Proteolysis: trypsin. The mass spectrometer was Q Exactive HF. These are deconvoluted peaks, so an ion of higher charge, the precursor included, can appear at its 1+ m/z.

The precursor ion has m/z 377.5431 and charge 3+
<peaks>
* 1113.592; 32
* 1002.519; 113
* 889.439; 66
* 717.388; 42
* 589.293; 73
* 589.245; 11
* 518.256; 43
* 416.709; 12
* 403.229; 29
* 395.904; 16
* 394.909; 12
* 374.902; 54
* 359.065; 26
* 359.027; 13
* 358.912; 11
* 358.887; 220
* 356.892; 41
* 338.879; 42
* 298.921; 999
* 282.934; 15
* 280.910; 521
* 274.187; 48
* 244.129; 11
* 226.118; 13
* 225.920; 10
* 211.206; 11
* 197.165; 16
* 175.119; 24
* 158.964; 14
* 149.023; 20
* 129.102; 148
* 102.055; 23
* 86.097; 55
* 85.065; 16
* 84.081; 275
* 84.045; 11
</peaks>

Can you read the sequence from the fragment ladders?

Taking the precursor at m/z 377.5431 with its charge of 3+, we get a neutral mass of 1129.607 Da.

For the y series, read from the C-terminus and start from water plus a proton (19.018):
y1 175.119: +156.101 = R
y2 274.187: +99.068 = V
y3 403.229: +129.042 = E
y4 518.256: +115.027 = D
y5 589.293: +71.037 = A
y6 717.388: +128.095 = K
y8 889.439: +172.051 = a gap, perhaps D + G
y9 1002.519: +113.080 = L/I
MH+ exceeds the last y ion by 128.10, corresponding to K

So far the sequence reads KL<gap 172.051>KADEVR, with masses in place of the unread parts. L = Leu or Ile.

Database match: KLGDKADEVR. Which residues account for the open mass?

172.051 Da is GD, whose residues add up to 172.048.
Peptide mass: 1129.609 Da (calculated).

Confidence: almost certain, 99%
Fragment assignments: 84.08 is imm. K-NH3; 1002.52 is y9; 589.29 is y5; 889.44 is y8; 86.10 is imm. L/I; 274.19 is y2; 518.26 is y4; 717.39 is y6; 403.23 is y3; 175.12 is y1; 102.06 is imm. E; 416.71 is y7++; 84.05 is imm. E-H2O